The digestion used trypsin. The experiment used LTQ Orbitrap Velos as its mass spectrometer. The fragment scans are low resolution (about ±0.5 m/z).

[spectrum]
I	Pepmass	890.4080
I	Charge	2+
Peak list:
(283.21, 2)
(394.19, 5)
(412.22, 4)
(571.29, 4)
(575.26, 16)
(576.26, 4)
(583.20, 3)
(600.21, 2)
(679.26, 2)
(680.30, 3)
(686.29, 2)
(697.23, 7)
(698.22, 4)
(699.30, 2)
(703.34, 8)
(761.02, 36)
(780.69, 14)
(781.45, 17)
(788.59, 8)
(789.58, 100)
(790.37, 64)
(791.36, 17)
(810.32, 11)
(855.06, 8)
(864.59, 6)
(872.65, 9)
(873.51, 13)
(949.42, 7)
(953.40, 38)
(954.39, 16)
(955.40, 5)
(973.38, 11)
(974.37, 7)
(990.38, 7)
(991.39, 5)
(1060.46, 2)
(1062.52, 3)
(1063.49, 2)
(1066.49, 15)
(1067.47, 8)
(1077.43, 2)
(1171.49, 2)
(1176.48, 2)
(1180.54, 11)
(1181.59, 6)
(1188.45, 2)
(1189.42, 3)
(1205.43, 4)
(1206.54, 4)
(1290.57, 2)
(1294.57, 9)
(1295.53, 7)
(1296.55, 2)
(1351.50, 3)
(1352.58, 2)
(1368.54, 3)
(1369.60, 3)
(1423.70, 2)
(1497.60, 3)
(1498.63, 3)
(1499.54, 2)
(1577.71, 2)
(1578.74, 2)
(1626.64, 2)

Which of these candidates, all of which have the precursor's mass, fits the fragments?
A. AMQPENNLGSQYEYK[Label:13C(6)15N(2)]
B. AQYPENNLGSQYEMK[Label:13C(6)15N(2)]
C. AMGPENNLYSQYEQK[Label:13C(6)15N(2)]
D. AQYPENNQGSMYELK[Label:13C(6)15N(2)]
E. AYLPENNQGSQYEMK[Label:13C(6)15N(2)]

C
Matched b and y fragment ions: 5 for A, 4 for B, 20 for C, 4 for D and 2 for E.

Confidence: almost certain
Ions assigned: 283.21 = y2, 412.22 = y3, 575.26 = y4, 703.34 = y5, 790.37 = y6, 953.40 = y7, 1066.49 = y8, 1180.54 = y9, 1294.57 = y10, 1423.70 = y11, 761.02 = y12 2+, 1577.71 = y13, 789.58 = y13 2+, 855.06 = y14 2+, 600.21 = b6, 990.38 = b9, 1077.43 = b10, 1205.43 = b11, 1368.54 = b12, 1497.60 = b13, 394.19 = y3-H2O, 583.20 = b6-NH3, 697.23 = b7-NH3, 810.32 = b8-NH3, 973.38 = b9-NH3, 1060.46 = b10-NH3, 1188.45 = b11-NH3, 1351.50 = b12-NH3, 576.26 = y4 isotope, 698.22 = b7-NH3 isotope, 791.36 = y6 isotope, 954.39 = y7 isotope, 974.37 = b9-NH3 isotope, 991.39 = b9 isotope, 1067.47 = y8 isotope, 1181.59 = y9 isotope, 1206.54 = b11 isotope, 1295.53 = y10 isotope, 1352.58 = b12-NH3 isotope, 1369.60 = b12 isotope, 1498.63 = b13 isotope, 1578.74 = y13 isotope